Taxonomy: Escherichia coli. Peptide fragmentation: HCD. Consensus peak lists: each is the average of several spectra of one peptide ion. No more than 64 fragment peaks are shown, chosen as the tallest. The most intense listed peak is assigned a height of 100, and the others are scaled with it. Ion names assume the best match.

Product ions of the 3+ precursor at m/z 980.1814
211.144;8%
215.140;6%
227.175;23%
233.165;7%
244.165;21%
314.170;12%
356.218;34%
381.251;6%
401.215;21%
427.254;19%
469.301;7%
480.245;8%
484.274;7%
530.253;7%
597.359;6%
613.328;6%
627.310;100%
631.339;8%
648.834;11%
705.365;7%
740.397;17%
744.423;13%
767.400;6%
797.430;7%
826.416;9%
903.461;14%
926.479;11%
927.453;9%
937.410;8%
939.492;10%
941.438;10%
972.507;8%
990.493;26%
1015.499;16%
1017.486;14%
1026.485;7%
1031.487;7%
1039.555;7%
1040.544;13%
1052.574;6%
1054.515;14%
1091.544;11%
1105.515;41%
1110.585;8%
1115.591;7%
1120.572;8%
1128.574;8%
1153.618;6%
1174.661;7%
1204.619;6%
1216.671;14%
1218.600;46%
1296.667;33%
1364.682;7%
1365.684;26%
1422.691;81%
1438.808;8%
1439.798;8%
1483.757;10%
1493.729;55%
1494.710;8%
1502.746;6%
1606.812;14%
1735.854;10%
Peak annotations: 244.165 -> y2 +PK, 1015.499 -> y9, 1128.574 -> y10 +I, 1296.667 -> y12 +PA, 648.834 -> y12^2, 705.365 -> y13^2 +L, 1364.682 -> y26^2, 211.144 -> b2 +PL, 381.251 -> b4 +AV, 797.430 -> b8, 926.479 -> b9 +E, 1039.555 -> b10 +L, 1110.585 -> b11 +A, 941.438 -> y8-17, 1365.684 -> b14-17
Call: PLAVSSLEELANGTFLPAIGEIDELDPK
Estimated confidence: high, 90%
Modifications: none
Calculated monoisotopic mass: 2937.5223 Da
Protein match: 2-oxoglutarate dehydrogenase E1 component (sucA, P0AFG3)
Species: Escherichia coli
Residues whose order the peaks leave open: P1-L2, A3-V4, S5-E8, N12-F15, P17-A18, G20-D26, P27-K28